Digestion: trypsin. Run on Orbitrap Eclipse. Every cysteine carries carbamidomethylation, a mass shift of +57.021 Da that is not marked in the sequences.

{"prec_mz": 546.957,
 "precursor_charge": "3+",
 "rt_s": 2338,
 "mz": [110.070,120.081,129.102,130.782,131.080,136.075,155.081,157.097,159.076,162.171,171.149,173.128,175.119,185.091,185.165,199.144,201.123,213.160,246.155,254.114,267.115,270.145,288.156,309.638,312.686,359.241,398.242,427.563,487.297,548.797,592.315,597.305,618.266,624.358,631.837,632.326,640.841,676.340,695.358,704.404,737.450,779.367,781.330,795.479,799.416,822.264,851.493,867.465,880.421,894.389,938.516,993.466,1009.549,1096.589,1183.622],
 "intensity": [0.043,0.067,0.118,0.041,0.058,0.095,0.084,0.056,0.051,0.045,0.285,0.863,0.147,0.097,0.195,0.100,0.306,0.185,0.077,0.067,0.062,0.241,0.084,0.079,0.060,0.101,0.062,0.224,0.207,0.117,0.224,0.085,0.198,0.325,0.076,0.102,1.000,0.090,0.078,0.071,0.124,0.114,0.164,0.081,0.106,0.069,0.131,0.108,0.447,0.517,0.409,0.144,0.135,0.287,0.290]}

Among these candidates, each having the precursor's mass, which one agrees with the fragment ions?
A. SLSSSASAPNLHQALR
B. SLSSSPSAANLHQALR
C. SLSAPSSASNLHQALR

C
Tally of matched b and y ions: 10 for A, 10 for B and 17 for C.

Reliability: very high
Fragment ions: 110.070 immonium H; 131.080 SA-CO internal; 157.097 PS-CO internal; 159.076 SA internal; 173.128 a2; 175.119 y1; 185.091 PS internal; 201.123 b2; 270.145 b3-H2O; 288.156 b3; 312.686 y5++; 359.241 y3; 487.297 y4; 548.797 y10++; 592.315 y11++; 624.358 y5; 631.837 y12-H2O++; 632.326 y12-NH3++; 640.841 y12++; 676.340 b14++; 737.450 y6; 851.493 y7; 938.516 y8; 1009.549 y9; 1096.589 y10; 1183.622 y11